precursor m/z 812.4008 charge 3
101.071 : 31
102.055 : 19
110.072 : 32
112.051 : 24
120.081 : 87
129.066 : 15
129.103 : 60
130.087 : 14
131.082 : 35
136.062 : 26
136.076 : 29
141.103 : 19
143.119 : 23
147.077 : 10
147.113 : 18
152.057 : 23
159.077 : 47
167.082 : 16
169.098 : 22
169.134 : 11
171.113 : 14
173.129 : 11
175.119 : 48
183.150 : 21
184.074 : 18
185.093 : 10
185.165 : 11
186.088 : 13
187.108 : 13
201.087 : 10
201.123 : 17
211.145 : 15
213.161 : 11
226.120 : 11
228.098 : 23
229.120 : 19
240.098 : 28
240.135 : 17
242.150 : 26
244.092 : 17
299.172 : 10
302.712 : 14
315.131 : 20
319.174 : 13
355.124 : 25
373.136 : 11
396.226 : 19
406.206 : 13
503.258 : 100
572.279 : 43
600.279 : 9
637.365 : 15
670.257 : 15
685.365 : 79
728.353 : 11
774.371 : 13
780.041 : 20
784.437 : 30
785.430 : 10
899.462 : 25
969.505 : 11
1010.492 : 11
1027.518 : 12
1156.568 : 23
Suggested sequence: SASSPLGQLQLVEQDVLS(+79.97)PSGSR (confidence 99%)
Modifications: phosphorylation on S18
Molecular formula: C99H168N29O40P
Error: +2.7 ppm
Explained intensity: 46%
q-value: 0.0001
Stretches of unproven order: S1-A2, S3-Q8, L9-Q10, L11-L17, G21-S22
Ions assigned: 101.071 is imm(Q) | 102.055 is imm(E) | 131.082 is a2 | 159.077 is b2 | 175.119 is y1 | 228.098 is b3-H2O | 299.172 is int LGQ | 315.131 is b4-H2O | 319.174 is y3 | 355.124 is int EQD-H2O | 373.136 is int EQD | 396.226 is int PLGQ | 406.206 is y4 | 503.258 is y5 | 572.279 is y6-H3PO4 | 637.365 is int PLGQLQ | 670.257 is y6 | 685.365 is y7-H3PO4 | 728.353 is b8 | 784.437 is y8-H3PO4 | 899.462 is y9-H3PO4 | 969.505 is b10 | 1027.518 is y10-H3PO4 | 1156.568 is y11-H3PO4

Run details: Organism(s): Neurospora crassa. Sample conditions: strain: FGSC 2489; genotype: wild type; medium: Vogel's salts, pre-grown on 2% sucrose; treatment: D-galacturonic acid + L-rhamnose; dose: 1 mM each; time: 2 minute; extract: IMAC phosphopeptide enrichment. Protein digestion was performed with trypsin. Mass spectrometer used: Q Exactive.